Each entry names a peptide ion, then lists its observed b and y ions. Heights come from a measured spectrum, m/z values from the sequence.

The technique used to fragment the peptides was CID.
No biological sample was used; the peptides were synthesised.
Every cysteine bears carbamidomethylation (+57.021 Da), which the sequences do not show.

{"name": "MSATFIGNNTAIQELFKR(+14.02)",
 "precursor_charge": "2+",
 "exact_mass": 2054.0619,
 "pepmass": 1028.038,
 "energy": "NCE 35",
 "m_z": [317.230, 391.165, 464.298, 538.233, 560.330, 577.382, 617.351, 651.317, 674.373, 702.883, 706.425, 708.339, 759.425, 822.381, 832.960, 834.483, 883.483, 919.002, 933.975, 936.424, 947.567, 962.518, 1018.604, 1108.509, 1119.652, 1221.593, 1233.695, 1347.738, 1349.652, 1404.759, 1478.694, 1517.844, 1591.778, 1664.912, 1738.847, 1866.942],
 "ab": [1, 2, 10, 4, 2, 14, 2, 2, 5, 11, 11, 2, 19, 3, 21, 28, 21, 23, 2, 4, 24, 11, 36, 1, 21, 2, 14, 18, 2, 100, 2, 25, 2, 4, 1, 3],
 "ann": ["y2", "b4", "y3", "b5", "y9++", "y4", "y10++", "b6", "y11++", "y12++", "y5", "b7", "y13++", "b8", "y14++", "y6", "y15++", "y16++", "b17++", "b9", "y7", "y17++", "y8", "b11", "y9", "b12", "y10", "y11", "b13", "y12", "b14", "y13", "b15", "y14", "b16", "b17"]}

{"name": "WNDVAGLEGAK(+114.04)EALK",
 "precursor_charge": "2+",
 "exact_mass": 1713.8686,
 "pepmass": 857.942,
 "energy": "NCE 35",
 "m_z": [260.197, 301.130, 331.234, 416.156, 460.277, 515.225, 565.314, 586.262, 600.833, 628.307, 643.283, 650.367, 692.828, 702.414, 707.880, 728.347, 756.367, 764.902, 773.452, 784.889, 830.473, 885.410, 942.432, 959.516, 1013.469, 1072.600, 1129.621, 1200.658, 1255.607, 1299.727, 1384.649, 1414.754, 1455.686, 1568.770],
 "ab": [2, 7, 6, 25, 12, 11, 2, 15, 5, 1, 4, 5, 2, 24, 24, 5, 18, 8, 12, 4, 87, 10, 4, 72, 5, 18, 100, 89, 8, 16, 7, 11, 7, 10],
 "ann": ["y2", "b2", "y3", "b3", "y4", "b4", "y10++", "b5", "y11++", "b11++", "b6", "y12++", "b12++", "y5", "y13++", "b13++", "b7", "y14++", "y6", "b14++", "y7", "b8", "b9", "y8", "b10", "y9", "y10", "y11", "b11", "y12", "b12", "y13", "b13", "b14"]}